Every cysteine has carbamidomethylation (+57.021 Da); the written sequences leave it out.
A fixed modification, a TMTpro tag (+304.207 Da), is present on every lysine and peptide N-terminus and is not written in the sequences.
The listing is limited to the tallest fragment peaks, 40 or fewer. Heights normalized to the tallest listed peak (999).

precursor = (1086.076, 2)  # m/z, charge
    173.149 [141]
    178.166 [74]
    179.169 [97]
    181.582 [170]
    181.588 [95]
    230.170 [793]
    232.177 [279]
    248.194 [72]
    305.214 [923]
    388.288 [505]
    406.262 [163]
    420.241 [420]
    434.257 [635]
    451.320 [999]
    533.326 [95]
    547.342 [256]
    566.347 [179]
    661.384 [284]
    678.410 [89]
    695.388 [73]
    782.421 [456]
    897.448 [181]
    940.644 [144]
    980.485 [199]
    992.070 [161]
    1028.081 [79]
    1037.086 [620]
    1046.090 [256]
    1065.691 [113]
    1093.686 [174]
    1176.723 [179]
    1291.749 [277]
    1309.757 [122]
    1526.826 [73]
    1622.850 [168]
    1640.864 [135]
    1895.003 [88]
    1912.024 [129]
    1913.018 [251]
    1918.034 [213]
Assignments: 305.214 is intact tag, 406.262 is a1+, 434.257 is b1+, 451.320 is y1+, 547.342 is b2+, 566.347 is y2+, 661.384 is b3+, 695.388 is y3+, 782.421 is y4+, 897.448 is y5+, 980.485 is y6-H3PO4+, 1037.086 is precursor-H3PO4++, 1065.691 is a4+, 1093.686 is b4+, 1176.723 is b5-H3PO4+, 1291.749 is b6-H3PO4+, 1526.826 is y8-H3PO4+, 1622.850 is b9-H3PO4+
Interpretation: EINKT(+79.97)DSEDK
How sure: near certain
Mods: phosphorylation on T5
Elemental formula: C71[13C]21H155N16[15N]6O34P
Intensity explained: 57%
Cleavages seen: 9 of 9
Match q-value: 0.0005

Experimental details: Derived from Plasmodium falciparum 3D7. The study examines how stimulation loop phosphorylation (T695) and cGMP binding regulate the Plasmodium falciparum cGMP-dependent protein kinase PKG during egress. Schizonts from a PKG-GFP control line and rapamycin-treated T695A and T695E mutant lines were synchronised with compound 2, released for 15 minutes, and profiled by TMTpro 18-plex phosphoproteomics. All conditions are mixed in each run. Sample conditions: strain: 3D7; material: schizonts; treatment: compound 2 for 2 h then washout for 15 min; extract: phosphopeptides (SMOAC TiO2 and Fe-NTA), high pH reversed-phase fraction; tmt mix: PKG-GFP control, pkg T695A and pkg T695E lines (rapamycin treated), 3 biological x 2 technical replicates; fraction: 4. The protease used was trypsin. Recorded with HCD fragmentation (instrument: Orbitrap Eclipse).